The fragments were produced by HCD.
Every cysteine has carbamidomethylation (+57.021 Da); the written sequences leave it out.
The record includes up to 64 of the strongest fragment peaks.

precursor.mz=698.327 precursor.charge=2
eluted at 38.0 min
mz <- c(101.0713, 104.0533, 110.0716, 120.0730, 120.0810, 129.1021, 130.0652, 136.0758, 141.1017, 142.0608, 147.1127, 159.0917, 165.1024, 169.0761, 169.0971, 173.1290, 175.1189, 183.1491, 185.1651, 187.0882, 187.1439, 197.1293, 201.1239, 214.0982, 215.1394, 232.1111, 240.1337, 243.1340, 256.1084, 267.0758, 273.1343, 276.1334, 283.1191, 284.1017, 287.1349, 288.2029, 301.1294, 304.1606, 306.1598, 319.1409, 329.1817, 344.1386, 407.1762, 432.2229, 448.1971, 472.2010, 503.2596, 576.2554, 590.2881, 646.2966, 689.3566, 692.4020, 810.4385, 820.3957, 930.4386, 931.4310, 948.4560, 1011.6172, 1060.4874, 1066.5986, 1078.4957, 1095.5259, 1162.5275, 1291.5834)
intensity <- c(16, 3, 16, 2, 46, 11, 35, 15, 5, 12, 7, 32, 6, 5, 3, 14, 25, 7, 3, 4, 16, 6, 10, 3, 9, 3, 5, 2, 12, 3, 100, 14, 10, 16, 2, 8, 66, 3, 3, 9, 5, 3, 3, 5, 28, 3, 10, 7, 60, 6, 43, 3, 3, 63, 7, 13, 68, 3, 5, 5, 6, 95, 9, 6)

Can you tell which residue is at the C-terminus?
R, that is, arginine.

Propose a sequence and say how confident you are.
NWFQMVSAQER (secure)

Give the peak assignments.
273.1343 [a2]; 1095.5259 [y9]; 948.4560 [y8]; 301.1294 [b2]; 820.3957 [y7]; 590.2881 [y5]; 120.0810 [imm. F]; 689.3566 [y6]; 159.0917 [imm. W]; 448.1971 [b3]; 175.1189 [y1]; 284.1017 [b2-NH3]; 101.0713 [imm. Q]; 276.1334 [internal FQ]; 931.4310 [y8-NH3]; 503.2596 [y4]; 283.1191 [b2-H2O]; 576.2554 [b4]; 930.4386 [y8-H2O]; 1078.4957 [y9-NH3]; 432.2229 [y3]; 407.1762 [internal FQM]; 304.1606 [y2]; 104.0533 [imm. M]; 287.1349 [y2-NH3]

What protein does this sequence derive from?
Filamin-C (FLNC, Q14315), residues 2163 to 2173.